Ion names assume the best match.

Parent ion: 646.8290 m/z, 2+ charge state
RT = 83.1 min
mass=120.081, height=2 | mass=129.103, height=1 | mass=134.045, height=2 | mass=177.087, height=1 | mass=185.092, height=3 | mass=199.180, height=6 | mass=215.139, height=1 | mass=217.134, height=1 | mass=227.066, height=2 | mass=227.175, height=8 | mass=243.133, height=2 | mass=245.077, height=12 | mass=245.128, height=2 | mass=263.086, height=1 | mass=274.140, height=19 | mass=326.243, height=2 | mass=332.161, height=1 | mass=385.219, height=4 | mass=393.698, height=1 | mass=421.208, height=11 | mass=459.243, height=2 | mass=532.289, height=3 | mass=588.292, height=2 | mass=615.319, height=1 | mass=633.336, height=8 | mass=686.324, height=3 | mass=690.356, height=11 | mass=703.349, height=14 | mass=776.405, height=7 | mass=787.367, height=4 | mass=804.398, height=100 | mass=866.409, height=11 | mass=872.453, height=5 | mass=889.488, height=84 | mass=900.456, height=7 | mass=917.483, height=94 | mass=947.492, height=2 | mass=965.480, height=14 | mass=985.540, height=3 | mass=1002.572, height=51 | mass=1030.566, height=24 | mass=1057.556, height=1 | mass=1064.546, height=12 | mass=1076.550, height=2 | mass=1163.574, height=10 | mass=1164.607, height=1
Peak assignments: 804.398 [b7]; 917.483 [b8]; 889.488 [a8]; 1002.572 [a9]; 1030.566 [b9]; 245.077 [y2-H2O]; 690.356 [b6]; 227.175 [int(LI)]; 633.336 [b5]; 776.405 [a7]; 900.456 [b8-NH3]; 199.180 [int(LI-CO)]; 787.367 [b7-NH3]; 385.219 [b3]; 532.289 [b4]; 459.243 [b8++]; 120.081 [F immonium]; 243.133 [int(IE)]; 134.045 [y1]; 263.086 [y2]; 215.139 [int(IE-CO)]; 393.698 [b7-H2O++]; 615.319 [b5-H2O]
Peptide call: RLDFTGNLIED, high
Modified residues: none
Molecular formula: C56H89N15O20
Mass error: +2.0 ppm
Share of listed intensity explained: 78%
Backbone bonds with an ion: 8 of 10
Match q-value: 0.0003
Taxon: Mus musculus
Peptide ends: one end was not made by the enzyme
Order not fixed by the main ion series: R1-D3

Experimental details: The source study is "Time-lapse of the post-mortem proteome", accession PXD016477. organism=Mus musculus. This study follows the proteome of the mouse mandible (dentary) through post-mortem time to see which cellular pathways persist or change after death. Dentaries from adult male mice kept at 21 °C after death were collected at 1, 3, 6, 24, 96, 168 and 720 h post-mortem, with three or four dentaries per time point, and compared by label-free spectral counting. Sample details: strain: CBB6F1; material: mandible (dentary); genotype: wild type; treatment: post-mortem at 21 °C; time: 24 h post-mortem. Peptides were generated by digestion with trypsin. MS/MS acquired on Q Exactive.